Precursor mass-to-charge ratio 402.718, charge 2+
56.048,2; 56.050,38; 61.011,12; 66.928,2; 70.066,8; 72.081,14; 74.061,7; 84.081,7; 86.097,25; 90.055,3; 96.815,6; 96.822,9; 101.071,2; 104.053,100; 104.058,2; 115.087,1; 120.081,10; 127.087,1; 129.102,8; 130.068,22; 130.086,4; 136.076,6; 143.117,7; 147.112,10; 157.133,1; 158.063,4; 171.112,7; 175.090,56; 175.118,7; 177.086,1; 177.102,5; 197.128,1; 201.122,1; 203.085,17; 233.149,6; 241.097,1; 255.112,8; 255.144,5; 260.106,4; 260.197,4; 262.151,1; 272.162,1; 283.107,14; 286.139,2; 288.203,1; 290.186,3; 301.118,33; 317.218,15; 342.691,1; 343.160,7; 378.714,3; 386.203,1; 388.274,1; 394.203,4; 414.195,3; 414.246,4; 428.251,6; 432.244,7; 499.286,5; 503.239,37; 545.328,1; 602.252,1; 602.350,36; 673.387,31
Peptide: MAGLDGIK, 0.99
Measured neutral mass: 803.421 Da | Termini: one end was not made by the enzyme
Explained peaks: immonium K-NH3 (84.081), immonium L/I (86.097), immonium M (104.053), y1-H2O (129.102), y1-NH3 (130.086), internal GL-CO (143.117), y1 (147.112), internal GL (171.112), a2 (175.090), b2 (203.085), b3 (260.106), y2 (260.197), internal GLD (286.139), y3 (317.218), internal GLDG (343.160), prec-NH3²⁺ (394.203), y4 (432.244), y5 (545.328), y6 (602.350), y7 (673.387)

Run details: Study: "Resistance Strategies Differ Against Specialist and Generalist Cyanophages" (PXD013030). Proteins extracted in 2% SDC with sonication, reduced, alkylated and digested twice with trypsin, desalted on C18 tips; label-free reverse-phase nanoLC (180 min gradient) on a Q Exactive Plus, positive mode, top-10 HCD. Conditions of this sample: organism: Synechococcus; treatment: cyanophage infection. Digest: trypsin. Fragmentation | HCD.